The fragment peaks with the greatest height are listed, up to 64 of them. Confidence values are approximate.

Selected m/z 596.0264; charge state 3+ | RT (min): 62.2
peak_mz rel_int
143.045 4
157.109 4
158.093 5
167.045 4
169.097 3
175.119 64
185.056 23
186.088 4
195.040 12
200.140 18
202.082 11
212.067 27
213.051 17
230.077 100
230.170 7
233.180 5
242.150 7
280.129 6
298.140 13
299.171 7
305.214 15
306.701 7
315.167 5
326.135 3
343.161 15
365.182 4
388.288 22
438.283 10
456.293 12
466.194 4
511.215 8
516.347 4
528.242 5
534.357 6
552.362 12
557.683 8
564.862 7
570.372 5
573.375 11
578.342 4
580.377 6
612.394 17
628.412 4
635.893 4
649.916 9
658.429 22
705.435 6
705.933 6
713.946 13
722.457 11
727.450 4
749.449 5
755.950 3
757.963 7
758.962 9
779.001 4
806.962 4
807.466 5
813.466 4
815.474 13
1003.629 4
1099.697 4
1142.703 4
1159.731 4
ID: DNIQGITK[TMTpro]PAIRR (secure, 99%)
PTMs: a TMTpro tag on K8
Molecular formula: C71[13C]7H137N23[15N]2O22
Precursor error: +1.6 ppm
Matched intensity: 63%
Bond coverage: 8 of 12
Protein match: Histone H4 (H4c1, P62806)
Protein positions: 25-37
Measured neutral mass: 1785.057 Da
Fragment annotation:
m/z 175.119: y1
m/z 612.394: y5
m/z 306.701: y5++
m/z 573.375: y7++
m/z 658.429: y9++
m/z 722.457: y10++
m/z 779.001: y11++
m/z 557.683: y12+++
m/z 230.077: b2
m/z 343.161: b3
m/z 528.242: b5
m/z 157.109: y1-H2O
m/z 158.093: y1-NH3
m/z 564.862: y7-NH3++
m/z 649.916: y9-NH3++
m/z 713.946: y10-NH3++
m/z 212.067: b2-H2O
m/z 213.051: b2-NH3
m/z 326.135: b3-NH3
m/z 511.215: b5-NH3
m/z 202.082: a2
m/z 315.167: a3
m/z 169.097: int(PA)
m/z 186.088: int(QG)
m/z 242.150: int(IQ)
m/z 299.171: int(IQG)
m/z 438.283: int(PAIR)
m/z 516.347: int(TK[TMTpro]-H2O)
m/z 534.357: int(TK[TMTpro])
m/z 305.214: tag ion

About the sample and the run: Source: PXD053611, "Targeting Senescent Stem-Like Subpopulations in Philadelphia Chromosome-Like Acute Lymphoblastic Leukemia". Taxon: Mus musculus. The study looks for mechanisms of therapeutic escape in CRLF2-rearranged Ph-like acute lymphoblastic leukemia patient-derived xenografts treated in vivo with the JAK inhibitor ruxolitinib. Leukemia cells harvested at five treatment timepoints from two xenograft models were combined in one TMT16 phosphoproteomics pool. The pool was fractionated, and each run is one fraction. The sample was digested using trypsin. How were the spectra acquired? On Q Exactive HF, using HCD.